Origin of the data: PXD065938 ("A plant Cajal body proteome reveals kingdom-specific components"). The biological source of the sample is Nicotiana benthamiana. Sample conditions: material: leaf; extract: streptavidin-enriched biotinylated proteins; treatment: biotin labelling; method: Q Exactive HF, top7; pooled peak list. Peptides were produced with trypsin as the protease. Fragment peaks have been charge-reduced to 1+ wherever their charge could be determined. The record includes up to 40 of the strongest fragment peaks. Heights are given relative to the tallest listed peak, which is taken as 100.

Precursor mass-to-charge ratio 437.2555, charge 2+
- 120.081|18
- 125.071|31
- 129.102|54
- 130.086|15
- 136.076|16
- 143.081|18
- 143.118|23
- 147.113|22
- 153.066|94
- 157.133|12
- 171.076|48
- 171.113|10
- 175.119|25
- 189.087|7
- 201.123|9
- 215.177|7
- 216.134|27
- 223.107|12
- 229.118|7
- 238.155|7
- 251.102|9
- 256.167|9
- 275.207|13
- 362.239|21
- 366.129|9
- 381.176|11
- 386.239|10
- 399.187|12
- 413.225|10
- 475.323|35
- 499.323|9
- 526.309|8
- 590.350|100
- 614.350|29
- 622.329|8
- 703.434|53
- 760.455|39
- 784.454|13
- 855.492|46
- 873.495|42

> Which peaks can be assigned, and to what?
129.102 -> y1-18 | 130.086 -> y1-17 | 143.081 -> a2 | 143.118 -> internal GI-28 | 147.113 -> y1 | 153.066 -> b2-18 | 171.076 -> b2 | 171.113 -> internal GI | 201.123 -> internal LS | 216.134 -> internal SK | 229.118 -> internal ID | 256.167 -> a3 | 275.207 -> y2 | 362.239 -> y3 | 381.176 -> b4-18 | 399.187 -> b4 | 475.323 -> y4 | 590.350 -> y5 | 703.434 -> y6 | 760.455 -> y7

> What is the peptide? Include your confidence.
[Acetyl]-AGIDLSKK, probability 0.85; or anything else, probability 0.15

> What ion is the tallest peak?
mz=590.350; ion=y5; description=the last 5 residues (DLSKK), charge 1+

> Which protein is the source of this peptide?
Large ribosomal subunit protein bL28c (RPL28, P30956, Nicotiana tabacum), residues 144 to 151 (other genes whose proteins hold it: 1).

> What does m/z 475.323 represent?
m/z 475.323 is due to y4, that is, the last 4 residues (LSKK), charge 1+.

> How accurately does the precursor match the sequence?
Error -0.3 ppm vs. calculated m/z 437.2556.